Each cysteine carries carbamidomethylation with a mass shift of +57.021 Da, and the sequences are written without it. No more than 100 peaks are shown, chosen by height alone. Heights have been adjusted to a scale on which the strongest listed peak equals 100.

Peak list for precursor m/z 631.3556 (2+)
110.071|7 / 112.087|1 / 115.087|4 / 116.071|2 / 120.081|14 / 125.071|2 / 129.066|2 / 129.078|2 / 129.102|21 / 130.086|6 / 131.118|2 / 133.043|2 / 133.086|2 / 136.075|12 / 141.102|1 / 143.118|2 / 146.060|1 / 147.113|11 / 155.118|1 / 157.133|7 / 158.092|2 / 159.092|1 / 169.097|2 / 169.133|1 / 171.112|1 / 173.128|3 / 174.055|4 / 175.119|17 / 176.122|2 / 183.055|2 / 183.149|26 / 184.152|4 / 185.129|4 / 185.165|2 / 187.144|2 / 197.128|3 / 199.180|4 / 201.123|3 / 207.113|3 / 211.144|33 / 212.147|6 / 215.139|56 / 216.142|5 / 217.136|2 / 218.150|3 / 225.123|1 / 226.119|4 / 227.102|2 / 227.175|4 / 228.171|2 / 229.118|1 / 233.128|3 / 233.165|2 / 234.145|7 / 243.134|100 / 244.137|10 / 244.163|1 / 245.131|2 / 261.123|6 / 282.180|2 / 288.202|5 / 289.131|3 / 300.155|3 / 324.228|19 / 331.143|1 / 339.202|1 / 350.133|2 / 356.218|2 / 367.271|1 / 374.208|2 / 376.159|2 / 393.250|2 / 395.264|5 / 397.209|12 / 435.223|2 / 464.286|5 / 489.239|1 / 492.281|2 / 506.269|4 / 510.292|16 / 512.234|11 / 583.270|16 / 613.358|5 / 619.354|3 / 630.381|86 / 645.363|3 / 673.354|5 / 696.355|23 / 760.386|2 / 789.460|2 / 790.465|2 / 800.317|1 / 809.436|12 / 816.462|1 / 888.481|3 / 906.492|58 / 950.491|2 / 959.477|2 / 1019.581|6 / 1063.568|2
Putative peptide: IEIPLLADYSK
Posterior probability: 99%
Close rivals: none
Molecular formula: C59H96N12O18
Mass error: +0.1 ppm
Backbone bonds with an ion: 9 of 10
Precursor neutral mass: 1260.697 Da
Residues the ladder does not order: I1-E2
Ions assigned:
147.113 → y1
234.145 → y2
397.209 → y3
512.234 → y4
583.270 → y5
696.355 → y6
809.436 → y7
906.492 → y8
1019.581 → y9
510.292 → y9++
243.134 → b2
356.218 → b3
129.102 → y1-H2O
130.086 → y1-NH3
888.481 → y8-H2O
225.123 → b2-H2O
215.139 → a2
157.133 → LA-CO internal
183.149 → IP-CO internal
185.129 → LA internal
199.180 → LL-CO internal
211.144 → IP internal
227.175 → LL internal
300.155 → LAD internal
324.228 → IPL internal
350.133 → ADY internal
395.264 → PLLA internal
673.354 → PLLADY internal
136.075 → imm. Y
184.152 → IP-CO internal iso1
212.147 → IP internal iso1
216.142 → a2 iso1
244.137 → b2 iso1

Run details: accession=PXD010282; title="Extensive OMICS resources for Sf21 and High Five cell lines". Species listed for the study: Spodoptera frugiperda and Trichoplusia ni. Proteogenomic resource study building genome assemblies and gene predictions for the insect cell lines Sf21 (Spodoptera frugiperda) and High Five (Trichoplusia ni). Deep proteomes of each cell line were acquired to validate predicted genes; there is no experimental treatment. Experimental condition: strain: Sf21; material: cells; extract: tryptic peptides, high pH reversed-phase prefractionated; method: MaxQuant Andromeda peak list, HCD FTMS. Proteins were subjected to digestion with trypsin. Fragment m/z values are singly charged equivalents where a charge could be assigned, and as recorded otherwise.